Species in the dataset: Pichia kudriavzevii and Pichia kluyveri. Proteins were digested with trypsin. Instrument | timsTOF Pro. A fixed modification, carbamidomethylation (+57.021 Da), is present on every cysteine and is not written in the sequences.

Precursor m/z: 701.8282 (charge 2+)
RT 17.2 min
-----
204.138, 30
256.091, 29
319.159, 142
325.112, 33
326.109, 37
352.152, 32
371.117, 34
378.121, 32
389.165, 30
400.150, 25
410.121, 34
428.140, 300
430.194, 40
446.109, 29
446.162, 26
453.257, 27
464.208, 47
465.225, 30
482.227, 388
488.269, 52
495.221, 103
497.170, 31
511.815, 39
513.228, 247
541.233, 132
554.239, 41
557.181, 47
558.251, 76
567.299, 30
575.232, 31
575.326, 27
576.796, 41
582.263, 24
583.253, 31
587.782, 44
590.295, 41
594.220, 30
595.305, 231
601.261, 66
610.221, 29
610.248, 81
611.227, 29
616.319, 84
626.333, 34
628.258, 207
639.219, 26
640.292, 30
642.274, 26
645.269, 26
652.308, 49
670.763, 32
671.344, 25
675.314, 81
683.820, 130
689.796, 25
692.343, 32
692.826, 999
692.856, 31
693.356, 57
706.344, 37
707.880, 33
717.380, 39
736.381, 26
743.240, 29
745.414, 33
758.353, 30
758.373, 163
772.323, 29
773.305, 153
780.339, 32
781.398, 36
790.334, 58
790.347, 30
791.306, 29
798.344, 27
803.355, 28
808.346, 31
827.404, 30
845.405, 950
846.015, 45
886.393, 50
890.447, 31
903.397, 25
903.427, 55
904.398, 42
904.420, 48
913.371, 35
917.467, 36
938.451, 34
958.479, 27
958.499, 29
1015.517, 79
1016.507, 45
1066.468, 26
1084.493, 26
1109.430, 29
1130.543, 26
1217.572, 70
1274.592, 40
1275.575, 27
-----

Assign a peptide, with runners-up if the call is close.
#1 QGSN(deam)GISYIYDGK [0.99]

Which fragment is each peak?
204.14: y2; 319.16: y3; 482.23: y4; 595.31: y5; 758.37: y6; 845.41: y7; 958.48: y8; 1015.52: y9; 1130.54: y10; 1217.57: y11; 1274.59: y12; 558.25: b6; 808.35: b8; 1084.49: b10; 464.21: y4-H2O; 827.40: y7-H2O; 256.09: b3-NH3; 371.12: b4-NH3; 428.14: b5-NH3; 541.23: b6-NH3; 628.26: b7-NH3; 790.33: b8-H2O; 791.31: b8-NH3; 903.43: b9-H2O; 904.40: b9-NH3; 1066.47: b10-H2O; 692.83: precursor-H2O++